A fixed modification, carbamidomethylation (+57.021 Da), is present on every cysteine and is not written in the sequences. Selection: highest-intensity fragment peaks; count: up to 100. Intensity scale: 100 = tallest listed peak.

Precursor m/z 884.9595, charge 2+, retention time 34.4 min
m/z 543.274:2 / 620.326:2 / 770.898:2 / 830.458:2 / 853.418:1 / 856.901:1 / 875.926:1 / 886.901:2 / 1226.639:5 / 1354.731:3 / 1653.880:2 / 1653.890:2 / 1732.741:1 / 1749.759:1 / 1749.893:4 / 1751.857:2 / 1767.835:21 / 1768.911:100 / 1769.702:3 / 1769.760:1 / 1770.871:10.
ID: DLADKPNANPISSIQ[+0.9840]GK (medium)
Precursor neutral mass: 1767.904 Da
Assigned peaks: 543.274 b(5), 620.326 y(6), 770.898 y(15)^2+, 830.458 y(8), 1226.639 y(12), 1354.731 y(13), 1653.880 y(16), 1768.911 prec

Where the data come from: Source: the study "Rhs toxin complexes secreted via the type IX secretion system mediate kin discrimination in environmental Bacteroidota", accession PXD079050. This one is from Chryseobacterium nematophagum. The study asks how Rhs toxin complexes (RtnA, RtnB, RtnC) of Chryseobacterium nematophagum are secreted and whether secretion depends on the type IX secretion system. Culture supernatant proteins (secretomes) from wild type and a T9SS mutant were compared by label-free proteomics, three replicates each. Experimental condition: material: culture supernatant (secreted proteins); time: overnight culture; extract: TCA precipitation. Protease: trypsin. Data acquired on timsTOF HT.